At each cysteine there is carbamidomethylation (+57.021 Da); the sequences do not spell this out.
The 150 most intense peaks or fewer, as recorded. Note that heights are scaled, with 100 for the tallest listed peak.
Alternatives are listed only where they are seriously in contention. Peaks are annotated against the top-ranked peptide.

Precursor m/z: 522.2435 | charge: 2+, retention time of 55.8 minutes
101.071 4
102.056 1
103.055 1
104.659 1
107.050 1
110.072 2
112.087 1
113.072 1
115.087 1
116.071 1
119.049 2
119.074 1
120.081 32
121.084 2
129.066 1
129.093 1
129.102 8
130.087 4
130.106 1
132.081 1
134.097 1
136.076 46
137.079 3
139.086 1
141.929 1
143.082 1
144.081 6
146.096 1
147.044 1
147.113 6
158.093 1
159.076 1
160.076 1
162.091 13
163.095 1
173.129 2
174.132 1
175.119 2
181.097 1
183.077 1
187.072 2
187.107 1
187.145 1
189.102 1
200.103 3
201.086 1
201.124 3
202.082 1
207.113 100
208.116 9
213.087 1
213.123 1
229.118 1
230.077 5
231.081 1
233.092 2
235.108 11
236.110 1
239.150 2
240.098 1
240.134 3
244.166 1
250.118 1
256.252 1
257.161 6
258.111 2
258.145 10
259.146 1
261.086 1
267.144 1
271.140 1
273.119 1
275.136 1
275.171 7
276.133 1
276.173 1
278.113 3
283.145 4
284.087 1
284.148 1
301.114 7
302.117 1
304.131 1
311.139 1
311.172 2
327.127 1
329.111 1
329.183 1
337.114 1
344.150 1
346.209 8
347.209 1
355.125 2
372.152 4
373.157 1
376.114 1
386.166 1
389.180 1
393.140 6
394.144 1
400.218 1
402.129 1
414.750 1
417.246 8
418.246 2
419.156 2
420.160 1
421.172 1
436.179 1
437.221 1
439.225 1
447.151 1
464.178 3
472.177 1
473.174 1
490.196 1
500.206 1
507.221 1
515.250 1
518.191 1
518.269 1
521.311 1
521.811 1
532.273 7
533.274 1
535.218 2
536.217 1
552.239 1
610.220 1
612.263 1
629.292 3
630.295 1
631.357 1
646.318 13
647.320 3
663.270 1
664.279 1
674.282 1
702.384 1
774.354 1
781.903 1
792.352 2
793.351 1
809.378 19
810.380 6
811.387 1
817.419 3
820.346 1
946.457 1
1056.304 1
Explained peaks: {"101.071": "immonium Q", "115.087": "int AA-CO", "120.081": "immonium F", "121.084": "immonium F iso1", "129.102": "y1-H2O", "130.087": "y1-NH3", "130.106": "y1-H2O iso1", "136.076": "immonium Y", "137.079": "immonium Y iso1", "143.082": "int AA", "147.113": "y1", "159.076": "int DA-CO", "187.072": "int DA", "200.103": "int AQ", "202.082": "int ND-CO", "207.113": "a2", "208.116": "a2 iso1", "230.077": "int ND", "231.081": "int ND iso1", "235.108": "b2", "236.110": "b2 iso1", "250.118": "int YN-CO", "257.161": "y2-H2O", "258.111": "int DAA", "258.145": "y2-NH3", "259.146": "y2-NH3 iso1", "271.140": "int AAQ", "275.171": "y2", "276.173": "y2 iso1", "278.113": "int YN", "283.145": "int FY-CO", "284.148": "int FY-CO iso1", "301.114": "int NDA", "302.117": "int NDA iso1", "311.139": "int FY", "329.183": "y3-NH3", "346.209": "y3", "347.209": "y3 iso1", "372.152": "int NDAA", "373.157": "int NDAA iso1", "386.166": "int DAAQ", "393.140": "int YND", "394.144": "int YND iso1", "400.218": "y4-NH3", "417.246": "y4", "418.246": "y4 iso1", "464.178": "int YNDA", "515.250": "y5-NH3", "532.273": "y5", "533.274": "y5 iso1", "610.220": "b5-NH3", "629.292": "y6-NH3", "630.295": "y6-NH3 iso1", "646.318": "y6", "647.320": "y6 iso1", "792.352": "y7-NH3", "793.351": "y7-NH3 iso1", "809.378": "y7", "810.380": "y7 iso1", "811.387": "y7 iso2"}
Possible sequences:
- SFYNDAAQK: firm
Molecular formula: C46H66N12O16; Share of listed intensity explained: 80%; Bond coverage: 7 of 8; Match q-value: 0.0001; Protein match: Universal stress family protein (L490_4361, A0ABR4RLR1); Position in protein: 197-205; Residues the ladder does not order: S1-F2

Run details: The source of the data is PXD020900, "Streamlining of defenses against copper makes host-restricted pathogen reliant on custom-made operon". The sample derives from Bordetella bronchiseptica. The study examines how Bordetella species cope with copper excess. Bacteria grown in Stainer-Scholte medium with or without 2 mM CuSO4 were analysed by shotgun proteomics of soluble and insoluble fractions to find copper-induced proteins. Experimental condition: material: cells; medium: Stainer-Scholte medium. Proteins were cut into peptides with trypsin. Run on Q Exactive.